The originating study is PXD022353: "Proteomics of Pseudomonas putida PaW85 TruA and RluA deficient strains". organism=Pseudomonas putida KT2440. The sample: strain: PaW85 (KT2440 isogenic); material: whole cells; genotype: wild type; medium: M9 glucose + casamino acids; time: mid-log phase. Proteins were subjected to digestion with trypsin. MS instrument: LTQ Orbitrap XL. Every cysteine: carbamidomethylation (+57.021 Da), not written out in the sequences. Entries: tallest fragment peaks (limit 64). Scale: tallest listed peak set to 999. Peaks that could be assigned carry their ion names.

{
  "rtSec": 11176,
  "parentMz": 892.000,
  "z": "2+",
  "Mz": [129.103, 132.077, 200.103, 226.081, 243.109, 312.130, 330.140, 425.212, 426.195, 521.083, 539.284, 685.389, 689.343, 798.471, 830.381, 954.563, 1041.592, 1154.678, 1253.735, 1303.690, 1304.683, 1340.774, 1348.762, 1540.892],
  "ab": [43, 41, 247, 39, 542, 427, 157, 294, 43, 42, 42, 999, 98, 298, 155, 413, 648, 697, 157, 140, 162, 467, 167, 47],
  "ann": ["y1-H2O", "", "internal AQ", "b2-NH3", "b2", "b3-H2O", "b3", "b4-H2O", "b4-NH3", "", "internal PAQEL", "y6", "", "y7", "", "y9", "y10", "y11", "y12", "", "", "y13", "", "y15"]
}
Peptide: NQSLSVLSGVLPAQELK
Conf.: 99%
Other candidates: nothing close
Chemical formula: C78H135N21O26
Bonds covered: 9 of 16
Species: Pseudomonas putida
Precursor neutral mass: 1781.985 Da
Order taken from the database: N1-Q2, G9-V10, P12-K17